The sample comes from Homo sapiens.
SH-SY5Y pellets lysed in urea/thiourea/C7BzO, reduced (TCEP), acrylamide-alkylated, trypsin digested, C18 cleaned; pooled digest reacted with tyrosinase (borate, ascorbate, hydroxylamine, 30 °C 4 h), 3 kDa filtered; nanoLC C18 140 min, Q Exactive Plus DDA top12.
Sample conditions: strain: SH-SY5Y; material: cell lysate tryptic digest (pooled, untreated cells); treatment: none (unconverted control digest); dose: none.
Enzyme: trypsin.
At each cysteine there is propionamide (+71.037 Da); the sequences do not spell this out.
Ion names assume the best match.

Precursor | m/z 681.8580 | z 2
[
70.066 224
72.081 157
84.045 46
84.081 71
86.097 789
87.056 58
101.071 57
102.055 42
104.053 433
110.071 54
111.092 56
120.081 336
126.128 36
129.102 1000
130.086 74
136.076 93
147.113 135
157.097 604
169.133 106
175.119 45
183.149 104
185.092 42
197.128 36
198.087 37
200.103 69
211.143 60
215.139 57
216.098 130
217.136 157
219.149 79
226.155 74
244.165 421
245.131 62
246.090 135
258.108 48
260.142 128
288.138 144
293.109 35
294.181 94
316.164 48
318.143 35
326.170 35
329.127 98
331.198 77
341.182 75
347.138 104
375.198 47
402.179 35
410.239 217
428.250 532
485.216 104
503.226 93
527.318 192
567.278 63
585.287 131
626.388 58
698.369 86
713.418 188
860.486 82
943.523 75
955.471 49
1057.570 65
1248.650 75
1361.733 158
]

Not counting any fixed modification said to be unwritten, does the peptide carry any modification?
Yes, list carbamylation on the N-terminus.

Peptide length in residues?
12 amino acid residues.

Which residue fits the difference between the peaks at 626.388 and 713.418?
Between the peaks lies a gap of 87.030, matching serine (S), for which the residue mass is 87.032.

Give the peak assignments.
[(147.113, "y1"), (244.165, "y2"), (331.198, "y3"), (428.250, "y4"), (527.318, "y5"), (626.388, "y6"), (713.418, "y7"), (860.486, "y8"), (157.097, "b1"), (288.138, "b2"), (402.179, "b3"), (503.226, "b4"), (130.086, "y1-NH3"), (226.155, "y2-H2O"), (410.239, "y4-H2O"), (943.523, "y9-H2O"), (1057.570, "y10-H2O"), (485.216, "b4-H2O"), (129.102, "a1"), (260.142, "a2"), (169.133, "int(VP-CO)"), (185.092, "int(PS)"), (197.128, "int(VP)"), (198.087, "int(NT-H2O)"), (216.098, "int(NT)"), (246.090, "int(MN)"), (329.127, "int(MNT-H2O)"), (347.138, "int(MNT)"), (70.066, "imm(P)"), (72.081, "imm(V)"), (84.081, "imm(K-NH3)"), (86.097, "imm(L/I)"), (87.056, "imm(N)"), (104.053, "imm(M)"), (120.081, "imm(F)")]

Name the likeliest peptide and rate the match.
[Carbamyl]-IMNTFSVVPSPK
Estimated probability: 90%
Other contenders: none

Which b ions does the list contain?
b1, b2, b3 and b4.